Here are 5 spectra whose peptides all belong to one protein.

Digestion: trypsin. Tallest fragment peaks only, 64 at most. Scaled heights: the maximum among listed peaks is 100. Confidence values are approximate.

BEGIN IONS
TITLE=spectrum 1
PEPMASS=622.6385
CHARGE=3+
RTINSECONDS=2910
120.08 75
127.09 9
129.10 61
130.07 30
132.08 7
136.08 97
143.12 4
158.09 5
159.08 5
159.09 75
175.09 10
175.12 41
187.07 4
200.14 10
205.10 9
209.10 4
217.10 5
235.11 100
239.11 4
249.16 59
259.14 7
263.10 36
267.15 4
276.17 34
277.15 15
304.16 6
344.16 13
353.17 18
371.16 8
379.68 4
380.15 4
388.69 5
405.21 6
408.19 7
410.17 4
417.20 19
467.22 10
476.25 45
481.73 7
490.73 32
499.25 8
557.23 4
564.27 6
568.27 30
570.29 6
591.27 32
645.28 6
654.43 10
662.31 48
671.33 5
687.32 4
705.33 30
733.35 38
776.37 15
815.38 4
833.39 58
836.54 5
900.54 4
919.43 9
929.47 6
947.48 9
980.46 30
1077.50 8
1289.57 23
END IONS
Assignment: YLTAKPDGTWAADAETR
Reliability: very high
Identified fragments:
m/z 136.08: imm Y
m/z 158.09: y1-NH3
m/z 159.08: int GT
m/z 159.09: imm W
m/z 175.12: y1
m/z 187.07: int AD
m/z 200.14: int AK
m/z 249.16: a2
m/z 276.17: y2
m/z 277.15: b2
m/z 371.16: int PDGT
m/z 405.21: y3
m/z 476.25: y4
m/z 591.27: y5
m/z 662.31: y6
m/z 687.32: b13-NH3 2+
m/z 733.35: y7
m/z 919.43: y8
m/z 929.47: b9-H2O
m/z 947.48: b9
m/z 1077.50: y10
m/z 1289.57: y12
Probable co-eluting peptide: DFFGAHTYER/2 at m/z 621.78, with b2 263.10, y2 304.16, b3 410.17, y4 568.27, y5 705.33, y6 776.37, y7 833.39, y8 980.46

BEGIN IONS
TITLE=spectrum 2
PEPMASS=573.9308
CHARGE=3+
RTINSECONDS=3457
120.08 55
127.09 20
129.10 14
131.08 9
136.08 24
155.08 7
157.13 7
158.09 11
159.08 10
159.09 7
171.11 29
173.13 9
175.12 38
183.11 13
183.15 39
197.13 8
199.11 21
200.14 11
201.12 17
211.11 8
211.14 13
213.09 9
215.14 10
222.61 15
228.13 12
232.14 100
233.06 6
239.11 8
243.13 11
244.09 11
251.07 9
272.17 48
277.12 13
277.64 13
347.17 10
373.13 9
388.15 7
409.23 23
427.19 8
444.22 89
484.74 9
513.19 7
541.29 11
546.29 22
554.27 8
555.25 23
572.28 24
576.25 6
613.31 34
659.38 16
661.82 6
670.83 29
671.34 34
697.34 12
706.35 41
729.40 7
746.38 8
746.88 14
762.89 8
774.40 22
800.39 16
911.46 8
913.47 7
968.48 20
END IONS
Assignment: GTNEEFEIEVQPDGR
Reliability: very high
Identified fragments:
m/z 120.08: imm F
m/z 131.08: a2
m/z 158.09: y1-NH3
m/z 159.08: b2
m/z 175.12: y1
m/z 200.14: int VQ-CO
m/z 213.09: int PD
m/z 215.14: int EI-CO
m/z 222.61: y4 2+
m/z 228.13: int VQ
m/z 232.14: y2
m/z 243.13: int EI
m/z 244.09: int NE
m/z 277.12: int EF
m/z 277.64: y5-H2O 2+
m/z 347.17: y3
m/z 373.13: int NEE
m/z 427.19: y4-NH3
m/z 444.22: y4
m/z 513.19: b5-H2O
m/z 554.27: y5-H2O
m/z 555.25: y5-NH3
m/z 572.28: y5
m/z 671.34: y6
m/z 800.39: y7
m/z 913.47: y8

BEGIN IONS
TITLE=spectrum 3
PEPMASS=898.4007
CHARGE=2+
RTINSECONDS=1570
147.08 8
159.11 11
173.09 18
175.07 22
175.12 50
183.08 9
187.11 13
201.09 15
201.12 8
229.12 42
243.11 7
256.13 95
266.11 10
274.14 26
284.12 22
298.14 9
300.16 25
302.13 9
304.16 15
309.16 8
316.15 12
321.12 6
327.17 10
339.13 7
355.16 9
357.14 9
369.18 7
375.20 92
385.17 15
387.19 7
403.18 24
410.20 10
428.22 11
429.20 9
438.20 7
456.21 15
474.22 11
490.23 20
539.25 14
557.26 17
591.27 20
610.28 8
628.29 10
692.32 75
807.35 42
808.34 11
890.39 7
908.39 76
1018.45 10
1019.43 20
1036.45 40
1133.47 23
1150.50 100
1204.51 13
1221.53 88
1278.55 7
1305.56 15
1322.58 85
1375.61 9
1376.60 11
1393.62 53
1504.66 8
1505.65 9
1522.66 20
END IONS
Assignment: SSVEATANQTDTTDAER
Reliability: very high
Identified fragments:
m/z 147.08: a2
m/z 159.11: int SV-CO
m/z 173.09: int AT
m/z 175.07: b2
m/z 175.12: y1
m/z 183.08: int EA-H2O
m/z 187.11: int SV
m/z 201.09: int EA
m/z 201.12: int VE-CO
m/z 229.12: int VE
m/z 243.11: int NQ
m/z 256.13: b3-H2O
m/z 274.14: b3
m/z 284.12: int EAT-H2O
m/z 298.14: int SVE-H2O
m/z 300.16: int VEA
m/z 302.13: int EAT
m/z 304.16: y2
m/z 316.15: int SVE
m/z 375.20: y3
m/z 385.17: b4-H2O
m/z 387.19: int SVEA
m/z 403.18: b4
m/z 456.21: b5-H2O
m/z 474.22: b5
m/z 490.23: y4
m/z 557.26: b6-H2O
m/z 591.27: y5
m/z 628.29: b7-H2O
m/z 692.32: y6
m/z 807.35: y7
m/z 890.39: y8-H2O
m/z 908.39: y8
m/z 1018.45: y9-H2O
m/z 1019.43: y9-NH3
m/z 1036.45: y9
m/z 1133.47: y10-NH3
m/z 1150.50: y10
m/z 1204.51: y11-NH3
m/z 1221.53: y11
m/z 1305.56: y12-NH3
m/z 1322.58: y12
m/z 1375.61: y13-H2O
m/z 1376.60: y13-NH3
m/z 1393.62: y13
m/z 1504.66: y14-H2O
m/z 1505.65: y14-NH3
m/z 1522.66: y14

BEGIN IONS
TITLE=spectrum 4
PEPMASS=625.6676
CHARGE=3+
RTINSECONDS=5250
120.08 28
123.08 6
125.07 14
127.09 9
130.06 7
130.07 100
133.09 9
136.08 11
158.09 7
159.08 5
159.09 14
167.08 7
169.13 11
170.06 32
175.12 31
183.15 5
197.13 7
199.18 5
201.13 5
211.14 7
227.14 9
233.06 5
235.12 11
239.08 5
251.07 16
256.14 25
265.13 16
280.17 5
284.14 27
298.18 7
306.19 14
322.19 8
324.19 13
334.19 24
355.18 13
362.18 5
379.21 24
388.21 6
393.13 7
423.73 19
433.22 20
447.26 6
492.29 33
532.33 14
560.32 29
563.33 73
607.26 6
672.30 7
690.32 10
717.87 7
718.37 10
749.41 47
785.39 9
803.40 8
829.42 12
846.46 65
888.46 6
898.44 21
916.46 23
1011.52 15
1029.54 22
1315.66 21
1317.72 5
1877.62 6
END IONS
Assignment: [Acetyl]-ALPVHPGDSLPWALGFR
Reliability: very high
Identified fragments:
m/z 120.08: imm F
m/z 158.09: y1-NH3
m/z 159.09: imm W
m/z 169.13: int PV-CO
m/z 175.12: y1
m/z 183.15: int LP-CO
m/z 197.13: int PV
m/z 201.13: int SL
m/z 211.14: int LP
m/z 227.14: b2
m/z 235.12: int HP
m/z 256.14: int PW-CO
m/z 280.17: int SLP-H2O
m/z 284.14: int PW
m/z 298.18: int SLP
m/z 322.19: y2
m/z 324.19: b3
m/z 334.19: int PVH
m/z 355.18: int PWA
m/z 362.18: y3-NH3
m/z 379.21: y3
m/z 423.73: y7 2+
m/z 492.29: y4
m/z 532.33: a5
m/z 560.32: b5
m/z 563.33: y5
m/z 717.87: y13-H2O 2+
m/z 718.37: y13-H2O 2+ 13C
m/z 749.41: y6
m/z 829.42: b8
m/z 846.46: y7
m/z 888.46: a9
m/z 898.44: b9-H2O
m/z 916.46: b9
m/z 1011.52: b10-H2O
m/z 1029.54: b10

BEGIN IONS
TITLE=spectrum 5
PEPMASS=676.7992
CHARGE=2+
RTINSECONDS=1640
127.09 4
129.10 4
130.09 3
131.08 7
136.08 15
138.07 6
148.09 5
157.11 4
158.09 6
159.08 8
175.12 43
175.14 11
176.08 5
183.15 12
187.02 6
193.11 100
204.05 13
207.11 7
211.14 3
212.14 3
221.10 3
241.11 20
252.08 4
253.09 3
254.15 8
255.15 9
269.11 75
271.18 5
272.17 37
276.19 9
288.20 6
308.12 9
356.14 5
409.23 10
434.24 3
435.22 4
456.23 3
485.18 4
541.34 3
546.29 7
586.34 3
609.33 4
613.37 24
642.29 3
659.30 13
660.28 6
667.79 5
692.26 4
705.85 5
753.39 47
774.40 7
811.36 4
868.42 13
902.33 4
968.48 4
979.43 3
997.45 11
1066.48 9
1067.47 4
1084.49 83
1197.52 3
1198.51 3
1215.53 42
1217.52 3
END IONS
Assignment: HMSEDGSSAYLR
Reliability: very high
Identified fragments:
m/z 131.08: int SA-CO
m/z 136.08: imm Y
m/z 157.11: y1-H2O
m/z 158.09: y1-NH3
m/z 159.08: int SA
m/z 175.12: y1
m/z 241.11: a2
m/z 269.11: b2
m/z 271.18: y2-NH3
m/z 288.20: y2
m/z 356.14: b3
m/z 434.24: y3-NH3
m/z 485.18: b4
m/z 609.33: y5
m/z 667.79: parent-H2O 2+
m/z 753.39: y7
m/z 868.42: y8
m/z 902.33: b9
m/z 979.43: y9-H2O
m/z 997.45: y9
m/z 1066.48: y10-H2O
m/z 1067.47: y10-NH3
m/z 1084.49: y10
m/z 1197.52: y11-H2O
m/z 1198.51: y11-NH3
m/z 1215.53: y11

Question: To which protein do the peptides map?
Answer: Fascin (PTSG_05707, F2UAZ6, Salpingoeca rosetta).

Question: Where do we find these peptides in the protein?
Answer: ALPVHPGDSLPWALGFR (2-18), YLTAKPDGTWAADAETR (68-84), GTNEEFEIEVQPDGR (85-99), SSVEATANQTDTTDAER (275-291), HMSEDGSSAYLR (464-475).

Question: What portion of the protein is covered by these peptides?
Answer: 16% of the protein: 78 of 497 residues.